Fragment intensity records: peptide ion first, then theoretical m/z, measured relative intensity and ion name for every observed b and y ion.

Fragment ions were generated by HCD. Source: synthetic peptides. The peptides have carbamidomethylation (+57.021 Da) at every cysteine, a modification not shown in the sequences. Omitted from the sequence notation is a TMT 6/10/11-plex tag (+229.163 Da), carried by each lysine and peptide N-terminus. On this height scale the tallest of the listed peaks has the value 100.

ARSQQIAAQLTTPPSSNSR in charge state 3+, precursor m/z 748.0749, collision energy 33
175.119;31% y1
229.158;2% b2(2+)
262.151;7% y2
272.674;3% b3(2+)
301.207;4% b1
324.159;11% y6(2+)
336.703;10% b4(2+)
372.685;20% y7(2+)
376.194;3% y3
400.732;47% b5(2+)
457.274;42% b6(2+)
463.226;8% y4
492.793;83% b7(2+)
528.312;55% b8(2+)
544.340;5% b3
550.258;17% y5
592.341;89% b9(2+)
647.311;58% y6
648.883;14% b10(2+)
672.399;8% b4
699.407;5% b11(2+)
744.363;100% y7
800.458;18% b5
845.411;23% y8
913.542;9% b6
946.459;42% y9
984.579;16% b7
1055.616;29% b8
1059.543;19% y10
1183.674;19% b9
1187.601;6% y11
1258.639;7% y12
1329.676;5% y13

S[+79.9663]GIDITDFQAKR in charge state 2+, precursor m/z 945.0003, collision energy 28
175.119;29% y1
397.169;22% b1
454.190;2% b2
532.377;6% y2
567.274;10% b3
603.414;7% y3
604.353;30% y8(2+)
661.867;8% y9(2+)
682.301;26% b4
731.473;5% y4
746.920;36% y11(2+)
795.385;5% b5
878.541;100% y5
993.568;8% y6
1011.460;18% b7
1094.616;16% y7
1207.700;41% y8
1322.727;13% y9
1492.832;14% y11

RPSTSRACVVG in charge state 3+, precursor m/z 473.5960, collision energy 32
175.108;82% y2
193.639;71% b1(2+)
386.271;29% b1
457.772;24% b6(2+)
493.291;100% b7(2+)
573.306;53% b8(2+)
622.840;88% b9(2+)
661.345;18% y6
672.374;18% b10(2+)
748.377;24% y7
849.425;12% y8
936.457;12% y9
1033.510;65% y10

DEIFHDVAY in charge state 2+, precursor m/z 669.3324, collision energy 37
182.081;2% y1
253.118;2% y2
345.197;4% b1
436.229;19% b5(2+)
474.240;26% b2
493.743;100% b6(2+)
543.277;4% b7(2+)
578.795;1% b8(2+)
587.324;46% b3
734.392;88% b4
871.451;2% b5
986.478;3% b6

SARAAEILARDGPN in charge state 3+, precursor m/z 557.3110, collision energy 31
133.061;3% y1
230.114;58% y2
272.674;61% b3(2+)
287.135;16% y3
308.192;13% b4(2+)
317.202;3% b1
343.711;13% b5(2+)
371.696;10% y7(2+)
388.239;6% b2
402.162;6% y4
408.232;100% b6(2+)
464.774;39% b7(2+)
521.316;55% b8(2+)
556.835;87% b9(2+)
629.300;42% y6
634.885;3% b10(2+)
692.399;6% b11(2+)
742.384;42% y7
855.468;26% y8
984.511;6% y9
1126.585;3% y11

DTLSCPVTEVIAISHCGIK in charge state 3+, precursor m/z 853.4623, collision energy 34
345.197;70% b1
376.276;100% y1
422.239;11% y5(2+)
446.245;16% b2
465.755;12% y6(2+)
489.360;20% y2
546.381;43% y3
559.329;15% b3
614.358;7% y9(2+)
646.361;27% b4
706.412;58% y4
806.392;92% b5
843.471;28% y5
930.503;41% y6
1002.513;23% b7
1043.587;16% y7
1114.624;18% y8
1227.708;10% y9
1232.603;18% b9
1331.671;10% b10

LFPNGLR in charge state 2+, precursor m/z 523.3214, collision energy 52
175.119;78% y1
288.203;3% y2
343.254;100% b1
345.224;8% y3
490.323;76% b2
556.320;18% y5
701.418;7% b4
703.389;6% y6
758.440;3% b5

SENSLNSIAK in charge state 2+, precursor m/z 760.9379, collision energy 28
317.202;34% b1
376.276;100% y1
446.245;59% b2
447.313;92% y2
560.288;30% b3
560.397;26% y3
647.320;29% b4
647.429;36% y4
874.447;21% b6
961.479;16% b7
961.588;11% y7
1074.563;29% b8
1075.631;29% y8
1145.600;30% b9
1204.673;14% y9

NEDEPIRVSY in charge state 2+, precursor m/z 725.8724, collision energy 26
182.081;3% y1
269.113;6% y2
344.213;8% b1
473.256;10% b2
524.283;4% y4
542.285;30% b7(2+)
588.283;95% b3
591.819;8% b8(2+)
635.335;23% b9(2+)
717.325;96% b4
734.420;55% y6
814.378;2% b5
863.462;100% y7
927.462;13% b6
978.489;16% y8
1107.532;9% y9

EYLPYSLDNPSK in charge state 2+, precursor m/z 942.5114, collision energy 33
359.213;45% b1
376.276;20% y1
463.308;4% y2
495.277;2% y7(2+)
522.276;82% b2
560.361;57% y3
625.335;6% y9(2+)
635.360;100% b3
674.403;58% y4
681.877;1% y10(2+)
732.413;4% b4
789.430;12% y5
895.476;7% b5
902.514;6% y6
982.508;5% b6
989.547;9% y7
1095.592;2% b7
1152.610;3% y8
1210.619;13% b8
1249.663;35% y9
1324.662;5% b9
1362.747;4% y10
1525.810;2% y11